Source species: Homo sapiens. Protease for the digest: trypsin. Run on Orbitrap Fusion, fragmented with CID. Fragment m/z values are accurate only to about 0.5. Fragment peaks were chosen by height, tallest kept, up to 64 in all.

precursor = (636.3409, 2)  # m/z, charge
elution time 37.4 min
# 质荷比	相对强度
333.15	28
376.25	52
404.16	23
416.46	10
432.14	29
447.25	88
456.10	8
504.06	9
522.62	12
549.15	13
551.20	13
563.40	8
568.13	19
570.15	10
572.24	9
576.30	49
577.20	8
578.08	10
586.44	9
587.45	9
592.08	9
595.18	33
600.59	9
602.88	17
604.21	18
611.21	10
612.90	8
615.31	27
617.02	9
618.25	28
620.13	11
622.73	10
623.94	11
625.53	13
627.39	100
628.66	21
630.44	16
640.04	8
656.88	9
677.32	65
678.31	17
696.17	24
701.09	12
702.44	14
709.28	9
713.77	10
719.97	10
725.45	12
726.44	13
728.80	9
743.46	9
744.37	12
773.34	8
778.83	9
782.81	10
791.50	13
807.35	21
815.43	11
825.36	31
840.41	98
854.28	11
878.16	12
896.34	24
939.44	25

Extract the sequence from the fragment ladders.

The precursor m/z of 636.3409 at charge 2+ translates to a neutral mass of 1270.667 Da.

Beginning at water plus a proton (19.018), read the y ions from the C-terminus:
y1 376.25: +357.23 = K(+229.16)
y2 447.25: +71.00 = A
y3 576.30: +129.05 = E
y4 677.32: +101.02 = T
y5 840.41: +163.09 = Y
y6 939.44: +99.03 = V
End of the y ladder to MH+: 332.23 = residues not identified by this step

Here is the b series, read from the N-terminus and starting from a proton (1.007):
b(n) 333.15: +332.14 = residues not identified by this step
b(n) 432.14: +98.99 = V
b(n) 595.18: +163.04 = Y
b(n) 825.36: +230.18 = perhaps D + D, or E + T, or M + V (order unknown)
b(n) 896.34: +70.98 = A
End of the b ladder to MH+ - H2O: 357.32 = K(+229.16)

Sequence with mass gaps: {332.14}VYTEAK[TMT6plex].

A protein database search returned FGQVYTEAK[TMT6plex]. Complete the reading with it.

FGQ accounts for the 332.14 gap (calc. 332.148).
The peptide's calculated mass is 1270.676 Da.

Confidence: 90%
Annotated peaks:
y1: 376.25
y2: 447.25
y3: 576.30
y4: 677.32
y5: 840.41
y6: 939.44
b3: 333.15
b4: 432.14
b5: 595.18
b7: 825.36
b8: 896.34
b7-H2O: 807.35
prec-H2O++: 627.39